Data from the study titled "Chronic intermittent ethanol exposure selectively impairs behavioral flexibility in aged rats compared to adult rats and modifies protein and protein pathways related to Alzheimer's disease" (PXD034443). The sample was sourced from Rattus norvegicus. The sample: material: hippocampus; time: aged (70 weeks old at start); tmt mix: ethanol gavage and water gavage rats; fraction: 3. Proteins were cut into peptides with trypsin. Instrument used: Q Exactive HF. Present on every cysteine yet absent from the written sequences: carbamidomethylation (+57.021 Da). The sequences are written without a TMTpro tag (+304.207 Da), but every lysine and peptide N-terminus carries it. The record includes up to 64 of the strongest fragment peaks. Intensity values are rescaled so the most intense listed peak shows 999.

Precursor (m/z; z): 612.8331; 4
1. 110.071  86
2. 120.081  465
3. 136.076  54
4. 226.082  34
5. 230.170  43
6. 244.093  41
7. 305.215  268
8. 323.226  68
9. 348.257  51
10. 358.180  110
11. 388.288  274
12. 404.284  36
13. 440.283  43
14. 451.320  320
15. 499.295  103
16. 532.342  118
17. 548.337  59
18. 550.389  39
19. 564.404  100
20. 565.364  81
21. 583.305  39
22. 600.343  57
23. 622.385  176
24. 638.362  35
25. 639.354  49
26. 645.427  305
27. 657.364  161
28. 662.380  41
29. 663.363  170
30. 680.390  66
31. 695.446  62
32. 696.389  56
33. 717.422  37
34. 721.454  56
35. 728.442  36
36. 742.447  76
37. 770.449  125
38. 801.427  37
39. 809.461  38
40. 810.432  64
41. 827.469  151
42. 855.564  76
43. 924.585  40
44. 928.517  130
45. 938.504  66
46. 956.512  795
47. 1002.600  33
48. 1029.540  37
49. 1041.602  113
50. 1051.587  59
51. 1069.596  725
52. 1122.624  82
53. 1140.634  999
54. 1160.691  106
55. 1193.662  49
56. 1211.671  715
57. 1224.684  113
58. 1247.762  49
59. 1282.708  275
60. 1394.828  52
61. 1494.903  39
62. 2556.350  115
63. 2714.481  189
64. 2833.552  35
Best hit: no reliable match
Precursor neutral mass: 2447.303 Da